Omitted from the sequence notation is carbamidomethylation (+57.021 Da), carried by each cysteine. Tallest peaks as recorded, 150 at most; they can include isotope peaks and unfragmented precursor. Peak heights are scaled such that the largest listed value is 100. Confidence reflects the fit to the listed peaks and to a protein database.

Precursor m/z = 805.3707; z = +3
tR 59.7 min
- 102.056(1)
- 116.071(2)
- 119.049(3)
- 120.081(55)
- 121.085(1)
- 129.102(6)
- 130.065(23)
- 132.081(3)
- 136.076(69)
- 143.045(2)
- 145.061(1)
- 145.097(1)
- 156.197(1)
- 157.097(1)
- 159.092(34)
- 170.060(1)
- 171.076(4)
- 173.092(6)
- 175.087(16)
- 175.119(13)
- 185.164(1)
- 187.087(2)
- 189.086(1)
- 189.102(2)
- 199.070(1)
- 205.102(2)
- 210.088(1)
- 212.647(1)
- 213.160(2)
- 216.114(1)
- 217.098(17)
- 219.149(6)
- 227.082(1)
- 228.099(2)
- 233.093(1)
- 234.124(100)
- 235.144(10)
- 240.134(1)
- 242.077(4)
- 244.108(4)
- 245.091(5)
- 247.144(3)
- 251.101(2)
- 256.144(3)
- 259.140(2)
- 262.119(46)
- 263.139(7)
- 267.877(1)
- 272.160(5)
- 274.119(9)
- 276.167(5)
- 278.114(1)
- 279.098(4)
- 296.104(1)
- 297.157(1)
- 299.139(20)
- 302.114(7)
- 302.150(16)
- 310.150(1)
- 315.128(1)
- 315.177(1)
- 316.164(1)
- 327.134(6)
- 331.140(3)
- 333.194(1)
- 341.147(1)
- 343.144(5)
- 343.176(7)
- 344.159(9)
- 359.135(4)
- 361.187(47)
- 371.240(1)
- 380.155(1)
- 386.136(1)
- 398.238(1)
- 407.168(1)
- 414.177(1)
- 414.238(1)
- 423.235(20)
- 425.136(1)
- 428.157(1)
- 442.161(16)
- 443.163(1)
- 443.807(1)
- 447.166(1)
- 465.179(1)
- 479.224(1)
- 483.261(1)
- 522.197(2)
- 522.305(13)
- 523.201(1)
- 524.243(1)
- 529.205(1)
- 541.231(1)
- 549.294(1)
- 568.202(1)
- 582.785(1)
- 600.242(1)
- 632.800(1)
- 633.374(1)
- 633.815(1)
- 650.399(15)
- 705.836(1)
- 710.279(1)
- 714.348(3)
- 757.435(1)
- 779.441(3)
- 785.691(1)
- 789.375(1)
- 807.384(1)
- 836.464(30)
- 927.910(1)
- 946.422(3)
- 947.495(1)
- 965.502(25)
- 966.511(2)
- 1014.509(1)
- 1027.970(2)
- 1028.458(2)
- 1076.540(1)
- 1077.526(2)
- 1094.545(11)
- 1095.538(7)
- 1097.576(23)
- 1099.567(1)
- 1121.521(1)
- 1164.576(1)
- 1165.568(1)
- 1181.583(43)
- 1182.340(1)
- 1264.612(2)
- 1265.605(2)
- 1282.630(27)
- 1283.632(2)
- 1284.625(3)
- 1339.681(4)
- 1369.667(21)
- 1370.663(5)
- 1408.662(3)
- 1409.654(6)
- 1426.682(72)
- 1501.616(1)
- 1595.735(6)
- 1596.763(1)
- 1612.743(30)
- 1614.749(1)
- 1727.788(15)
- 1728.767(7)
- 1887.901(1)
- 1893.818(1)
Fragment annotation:
234.124 a2
1426.682 y13
136.076 immonium Y
120.081 immonium F
361.187 b3
262.119 b2
1181.583 y10
159.092 immonium W
836.464 y7
1282.630 y11
965.502 y8
1369.667 y12
299.139 internal-YY-CO
423.235 y3
442.161 internal-YYD
1727.788 y15
650.399 y5
522.305 y4
175.119 y1
1094.545 y9
235.144 internal-VY-CO
274.119 internal-DW-CO
344.159 b3-NH3
302.114 internal-DW
343.176 b3-H2O
263.139 internal-VY
327.134 internal-YY
1409.654 y13-NH3
1595.735 y14-NH3
219.149 internal-FV-CO
276.167 y2
245.091 b2-NH3
1370.663 y12 M+1
359.135 internal-DWG
244.108 b2-H2O
171.076 internal-ST-H2O
279.098 internal-YD
779.441 y6
247.144 internal-FV
331.140 internal-WGS
1408.662 y13-H2O
522.197 internal-YDWG
251.101 internal-YD-CO
1283.632 y11 M+1
966.511 y8 M+1
259.140 y2-NH3
1264.612 y11-H2O
1265.605 y11-H2O M+1
1077.526 y9-NH3
102.056 immonium E
947.495 y8-H2O
443.163 internal-YYD M+1
1076.540 y9-H2O
465.179 internal-YDW
523.201 internal-YDWG M+1
121.085 immonium F M+1
541.231 internal-VYYD
145.061 internal-GS
483.261 y8++
189.086 internal-ST
333.194 a3
582.785 y10-NH3++
633.374 y5-NH3
414.238 internal-GEKV
What it could be:
1. NFVYYDWGSTSEEGEKVFTR: high, 99%
Modified residues: none
Molecular formula: C110H152N26O36
Calculated mass: 2413.0863 Da
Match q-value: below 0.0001
Observed mass: 2413.090 Da
Order not shown by the fragments: N1-F2, D6-W7

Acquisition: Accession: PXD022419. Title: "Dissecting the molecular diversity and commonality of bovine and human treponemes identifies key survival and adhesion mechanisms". Conditions of this sample: material: cell pellet. enzyme=trypsin. The spectra were recorded on Q Exactive.